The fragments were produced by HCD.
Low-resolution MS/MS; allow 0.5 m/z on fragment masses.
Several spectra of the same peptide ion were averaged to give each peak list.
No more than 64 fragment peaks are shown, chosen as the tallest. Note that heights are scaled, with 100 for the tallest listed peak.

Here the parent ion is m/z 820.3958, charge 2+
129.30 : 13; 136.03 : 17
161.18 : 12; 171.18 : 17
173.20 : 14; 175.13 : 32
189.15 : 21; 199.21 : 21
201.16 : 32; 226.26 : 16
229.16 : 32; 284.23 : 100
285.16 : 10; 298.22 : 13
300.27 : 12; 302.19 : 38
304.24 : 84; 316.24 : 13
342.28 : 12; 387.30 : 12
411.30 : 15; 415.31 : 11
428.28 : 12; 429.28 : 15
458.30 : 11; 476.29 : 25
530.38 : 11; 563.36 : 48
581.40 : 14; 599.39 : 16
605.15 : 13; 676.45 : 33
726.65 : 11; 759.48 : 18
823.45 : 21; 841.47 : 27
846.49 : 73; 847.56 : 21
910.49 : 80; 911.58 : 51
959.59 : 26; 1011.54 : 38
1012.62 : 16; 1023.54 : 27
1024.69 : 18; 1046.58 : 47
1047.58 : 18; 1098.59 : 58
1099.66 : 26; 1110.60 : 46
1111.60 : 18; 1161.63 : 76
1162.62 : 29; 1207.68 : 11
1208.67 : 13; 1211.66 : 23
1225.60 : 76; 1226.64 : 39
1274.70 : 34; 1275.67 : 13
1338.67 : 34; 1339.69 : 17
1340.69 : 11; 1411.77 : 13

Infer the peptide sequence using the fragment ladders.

The neutral mass calculated from the precursor m/z 820.3958 and charge 2+ is 1638.777 Da.

Stepping through the y ions from the C-terminus, beginning from water plus a proton (19.018):
y1 175.13: +156.11 = R
y2 304.24: +129.11 = E
y4 476.29: +172.05 = a gap that may be A + T, or D + G (this step gives no order)
y5 563.36: +87.07 = S
y6 676.45: +113.09 = L/I
y7 823.45: +147.00 = tentatively F, or M(+15.99)
y8 910.49: +87.04 = S
y9 1023.54: +113.05 = L/I
y10 1110.60: +87.06 = S
y11 1225.60: +115.00 = D
y12 1338.67: +113.07 = L/I
Last y ion to MH+: 301.11 = a gap that may be D + W (this step gives no order)

Start at 1.007 (a proton) and follow the b series from the N-terminus:
b2 189.15: +188.14 = a gap that may be G + M, or S + T (this step gives no order)
b3 302.19: +113.04 = L/I
b4 415.31: +113.12 = L/I
b5 530.38: +115.07 = D

So far the sequence reads {188.14}LLDSLS{147.00}LS{172.05}ER, with masses in place of the unread parts. Each L may be isoleucine.

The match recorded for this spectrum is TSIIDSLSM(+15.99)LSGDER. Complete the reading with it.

- TS: calculated 188.080, observed 188.14
- M(+15.99): calculated 147.035, observed 147.00
- GD: calculated 172.048, observed 172.05
Calculated mass 1638.777 Da; observed 1638.777 Da.

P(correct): 99%
Explained peaks: 284.23 = b3-H2O; 304.24 = y2; 910.49 = y8; 1225.60 = y11; 911.58 = y8 iso1; 563.36 = y5; 1110.60 = y10; 1226.64 = y11 iso1; 302.19 = b3; 1338.67 = y12; 676.45 = y6; 175.13 = y1; 1023.54 = y9; 476.29 = y4; 823.45 = y7; 189.15 = b2; 1024.69 = y9 iso1; 1111.60 = y10 iso1; 1339.69 = y12 iso1; 171.18 = b2-H2O; 599.39 = b6-H2O; 1208.67 = y11-NH3; 387.30 = a4; 161.18 = a2; 726.65 = y13++; 530.38 = b5; 1207.68 = y11-H2O; 415.31 = b4; 458.30 = y4-H2O